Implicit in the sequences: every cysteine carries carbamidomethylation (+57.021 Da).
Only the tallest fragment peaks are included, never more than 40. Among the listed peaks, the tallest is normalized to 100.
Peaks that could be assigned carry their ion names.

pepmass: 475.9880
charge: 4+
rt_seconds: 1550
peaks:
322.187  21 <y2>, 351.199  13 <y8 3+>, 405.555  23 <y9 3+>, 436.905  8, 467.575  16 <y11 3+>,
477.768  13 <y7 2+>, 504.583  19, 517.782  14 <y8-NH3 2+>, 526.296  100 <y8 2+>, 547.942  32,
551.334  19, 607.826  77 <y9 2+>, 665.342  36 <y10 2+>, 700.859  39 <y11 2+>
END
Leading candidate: ELEEADYPLRHPEFR
Match confidence: 0.90
Mods: none; Chemical formula: C85H125N23O27; Bonds covered: 6 of 14; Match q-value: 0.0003; Residues the ladder does not order: E1-E4, L9-E13, F14-R15

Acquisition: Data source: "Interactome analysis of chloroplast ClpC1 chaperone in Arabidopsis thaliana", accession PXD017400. Sample from Arabidopsis thaliana. In vivo substrate trapping of the chloroplast chaperone CLPC1 in Arabidopsis thaliana. Rosette leaf extracts from plants expressing STREPII-tagged CLPC1 wild type or a Walker B trap mutant were affinity purified and analysed by gel-slice LC-MS/MS to find enriched interactors. Sample conditions: material: rosette leaf, StrepTactin affinity eluate. enzyme=trypsin. Instrument: Q Exactive.